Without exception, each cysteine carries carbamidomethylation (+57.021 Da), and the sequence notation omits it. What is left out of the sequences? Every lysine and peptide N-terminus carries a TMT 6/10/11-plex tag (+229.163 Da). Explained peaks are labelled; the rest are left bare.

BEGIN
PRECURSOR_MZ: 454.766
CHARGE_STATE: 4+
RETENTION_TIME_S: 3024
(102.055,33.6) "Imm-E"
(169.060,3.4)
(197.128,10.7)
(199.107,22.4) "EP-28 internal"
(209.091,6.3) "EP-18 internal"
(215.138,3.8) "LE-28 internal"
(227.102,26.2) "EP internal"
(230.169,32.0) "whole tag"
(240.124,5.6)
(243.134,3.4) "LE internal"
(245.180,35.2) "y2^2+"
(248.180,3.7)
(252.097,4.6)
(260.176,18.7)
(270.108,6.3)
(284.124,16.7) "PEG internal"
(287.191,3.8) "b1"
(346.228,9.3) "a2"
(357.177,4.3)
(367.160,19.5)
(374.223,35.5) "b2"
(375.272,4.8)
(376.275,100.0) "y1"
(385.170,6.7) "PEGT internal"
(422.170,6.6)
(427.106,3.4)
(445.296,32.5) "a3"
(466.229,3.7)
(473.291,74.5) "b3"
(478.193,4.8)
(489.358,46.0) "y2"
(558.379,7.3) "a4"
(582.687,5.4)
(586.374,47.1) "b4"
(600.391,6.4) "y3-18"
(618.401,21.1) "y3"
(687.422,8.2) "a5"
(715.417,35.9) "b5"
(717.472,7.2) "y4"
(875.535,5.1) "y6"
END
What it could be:
1. GSVLEPEGTVEIK: 99%
Modifications: only the fixed ones; Formula: C75[13C]8H140N16[15N]2O26; Intensity explained: 86%; Taxon: Mus musculus; Residues whose order the peaks leave open: P6-E7, G8-T9

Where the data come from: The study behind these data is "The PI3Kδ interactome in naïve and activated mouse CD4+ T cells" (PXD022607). Taxon: Mus musculus. Recorded for this sample: material: CD4+ T cell blasts; extract: streptavidin affinity purification; mixed: p110δ-AviTag vs control pull-down, unstimulated vs TCR-stimulated. The digesting enzyme was trypsin. The instrument in this experiment was Q Exactive Plus; ions were fragmented by HCD.